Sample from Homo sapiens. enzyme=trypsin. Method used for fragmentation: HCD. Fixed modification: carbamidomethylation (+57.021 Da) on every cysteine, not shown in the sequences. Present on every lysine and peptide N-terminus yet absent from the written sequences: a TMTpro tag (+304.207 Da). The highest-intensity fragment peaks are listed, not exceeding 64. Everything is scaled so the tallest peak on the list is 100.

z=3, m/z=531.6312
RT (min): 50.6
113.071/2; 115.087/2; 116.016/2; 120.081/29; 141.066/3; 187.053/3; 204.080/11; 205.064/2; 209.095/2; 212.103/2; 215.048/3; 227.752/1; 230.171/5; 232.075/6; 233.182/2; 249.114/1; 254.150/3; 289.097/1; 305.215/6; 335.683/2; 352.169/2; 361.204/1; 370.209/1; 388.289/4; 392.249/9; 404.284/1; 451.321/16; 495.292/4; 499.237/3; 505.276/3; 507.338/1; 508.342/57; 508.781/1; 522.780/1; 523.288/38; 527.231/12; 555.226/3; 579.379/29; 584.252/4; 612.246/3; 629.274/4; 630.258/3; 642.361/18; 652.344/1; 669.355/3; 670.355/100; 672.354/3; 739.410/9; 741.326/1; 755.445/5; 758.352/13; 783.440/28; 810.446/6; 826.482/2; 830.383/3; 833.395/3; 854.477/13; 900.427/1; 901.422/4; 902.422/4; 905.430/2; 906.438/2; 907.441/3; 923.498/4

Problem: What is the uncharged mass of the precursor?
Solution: The m/z less the proton mass (1.00728), all multiplied by 3, is 1591.872 Da.

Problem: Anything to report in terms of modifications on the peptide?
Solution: No.

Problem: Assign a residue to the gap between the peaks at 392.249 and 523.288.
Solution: Between the peaks lies a gap of 131.039, matching methionine (M), for which the residue mass is 131.040.

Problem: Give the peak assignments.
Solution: 451.321 y1, 508.342 y2, 579.379 y3, 739.410 y4, 370.209 y4^2, 810.446 y5, 392.249 b1, 523.288 b2, 670.355 b3, 783.440 b4, 854.477 b5, 505.276 b2-18, 652.344 b3-18, 495.292 a2, 642.361 a3, 755.445 a4, 826.482 a5, 204.080 int(AC-28), 232.075 int(AC), 289.097 int(CAG), 120.081 imm F, 305.215 tag ion

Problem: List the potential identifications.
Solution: {"SMFIACAGK": 0.99}

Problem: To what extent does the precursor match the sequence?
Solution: The calculated m/z comes out at 531.6310, for an error of +0.4 ppm.

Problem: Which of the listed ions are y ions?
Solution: y1, y2, y3, y4 and y5.

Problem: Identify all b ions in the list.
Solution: b1, b2, b3, b4 and b5.